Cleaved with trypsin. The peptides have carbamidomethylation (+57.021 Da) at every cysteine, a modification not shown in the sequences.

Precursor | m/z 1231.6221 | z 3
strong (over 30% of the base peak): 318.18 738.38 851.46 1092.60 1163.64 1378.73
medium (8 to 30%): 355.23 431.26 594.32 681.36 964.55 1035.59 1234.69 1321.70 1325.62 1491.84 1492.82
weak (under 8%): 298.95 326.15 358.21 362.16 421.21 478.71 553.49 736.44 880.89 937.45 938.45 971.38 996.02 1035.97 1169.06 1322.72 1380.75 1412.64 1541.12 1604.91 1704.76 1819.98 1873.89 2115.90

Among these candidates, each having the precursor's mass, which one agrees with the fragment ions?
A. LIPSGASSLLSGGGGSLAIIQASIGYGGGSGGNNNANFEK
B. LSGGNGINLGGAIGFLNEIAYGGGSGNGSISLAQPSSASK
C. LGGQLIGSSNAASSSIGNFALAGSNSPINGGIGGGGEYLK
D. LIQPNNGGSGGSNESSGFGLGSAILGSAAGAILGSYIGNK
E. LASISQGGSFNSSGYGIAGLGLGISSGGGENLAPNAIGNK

Answer: D

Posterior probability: 0.99
Ion assignments: y15 (1378.73); y7 (738.38); y11 (1092.60); y12 (1163.64); y8 (851.46); y3 (318.18); y13 (1234.69); y16 (1491.84); y6 (681.36); y14 (1321.70); b3 (355.23); y9 (964.55); y5 (594.32); y10 (1035.59); b14 (1325.62); y4 (431.26); int PNN (326.15); b15 (1412.64); b20 (1873.89); y20 (1819.98); y17 (1604.91); b10 (938.45)